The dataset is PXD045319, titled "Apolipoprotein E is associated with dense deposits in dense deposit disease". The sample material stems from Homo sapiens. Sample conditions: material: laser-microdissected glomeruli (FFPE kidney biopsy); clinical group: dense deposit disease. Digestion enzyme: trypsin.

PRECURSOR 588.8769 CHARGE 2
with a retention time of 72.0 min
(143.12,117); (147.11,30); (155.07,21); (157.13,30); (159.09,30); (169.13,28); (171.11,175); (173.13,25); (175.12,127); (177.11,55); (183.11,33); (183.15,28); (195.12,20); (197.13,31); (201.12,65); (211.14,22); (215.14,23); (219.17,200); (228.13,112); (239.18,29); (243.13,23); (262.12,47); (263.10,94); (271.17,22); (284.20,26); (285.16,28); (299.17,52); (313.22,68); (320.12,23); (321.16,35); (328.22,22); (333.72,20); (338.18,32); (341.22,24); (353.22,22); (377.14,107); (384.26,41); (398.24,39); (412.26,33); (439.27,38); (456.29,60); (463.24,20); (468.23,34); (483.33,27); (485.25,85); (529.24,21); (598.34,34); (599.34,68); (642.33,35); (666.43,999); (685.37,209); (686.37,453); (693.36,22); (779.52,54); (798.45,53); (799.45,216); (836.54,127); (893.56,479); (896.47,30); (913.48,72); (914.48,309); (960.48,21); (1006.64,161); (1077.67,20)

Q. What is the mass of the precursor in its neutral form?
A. Computed: 1175.739 Da. Method: (m/z − 1.00728) × 2.

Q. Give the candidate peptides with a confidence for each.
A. {"VALGGLPLPLAR": "99%"}

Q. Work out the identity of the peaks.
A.
y1 175.12
y4 456.29
y6 666.43
y6²⁺ 333.72
y7 779.52
y8 836.54
y9 893.56
y10 1006.64
y11 1077.67
b2 171.11
b3 284.20
b4 341.22
b5 398.24
y4-NH3 439.27
a2 143.12
a4 313.22
internal LP-CO 183.15
internal LP 211.14
internal LGG 228.13
internal ALGG 299.17

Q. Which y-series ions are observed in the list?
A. y1, y4, y6, y7, y8, y9, y10 and y11.

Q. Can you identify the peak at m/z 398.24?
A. The peak at m/z 398.24 is b5: the first 5 residues (VALGG), charge 1+.

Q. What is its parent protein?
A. Protein crumbs homolog 2 (CRB2, Q5IJ48), residues 1017 to 1028.